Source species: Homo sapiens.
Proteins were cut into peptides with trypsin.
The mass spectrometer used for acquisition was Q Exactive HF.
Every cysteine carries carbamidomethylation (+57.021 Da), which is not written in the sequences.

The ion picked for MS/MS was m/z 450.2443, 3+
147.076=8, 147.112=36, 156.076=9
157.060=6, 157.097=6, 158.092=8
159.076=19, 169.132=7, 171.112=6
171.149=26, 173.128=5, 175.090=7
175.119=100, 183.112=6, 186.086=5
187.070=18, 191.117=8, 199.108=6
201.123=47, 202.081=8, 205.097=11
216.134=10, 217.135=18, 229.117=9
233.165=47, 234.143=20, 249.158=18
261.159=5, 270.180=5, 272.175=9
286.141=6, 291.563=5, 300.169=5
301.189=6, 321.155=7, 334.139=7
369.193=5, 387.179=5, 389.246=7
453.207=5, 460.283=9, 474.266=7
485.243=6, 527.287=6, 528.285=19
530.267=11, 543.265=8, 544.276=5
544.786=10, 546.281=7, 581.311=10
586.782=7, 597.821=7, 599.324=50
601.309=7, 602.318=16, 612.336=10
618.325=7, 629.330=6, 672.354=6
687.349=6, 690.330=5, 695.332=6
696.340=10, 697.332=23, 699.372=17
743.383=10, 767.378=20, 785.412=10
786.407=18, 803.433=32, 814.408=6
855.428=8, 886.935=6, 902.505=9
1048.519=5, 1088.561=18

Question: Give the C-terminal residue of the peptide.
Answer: K = lysine.

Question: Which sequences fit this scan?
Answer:
1. LFGEVTRPTNSK (99%)

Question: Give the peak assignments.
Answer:
233.165	a2
147.112	y1
803.433	b7
234.143	y2
528.285	b5-H2O
786.407	b7-NH3
1088.561	y10
544.786	y10²⁺
785.412	y7-H2O
216.134	y2-H2O
902.505	y8
618.325	y11²⁺
546.281	b5
334.139	int FGE
629.330	b6-H2O
286.141	int GEV
261.159	b2
300.169	b3-H2O

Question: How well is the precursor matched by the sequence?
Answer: The calculated value is m/z 450.2455, and the resulting error is -2.7 ppm.

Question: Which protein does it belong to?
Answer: Small ribosomal subunit protein mS33 (MRPS33, Q9Y291), residues 18 to 29.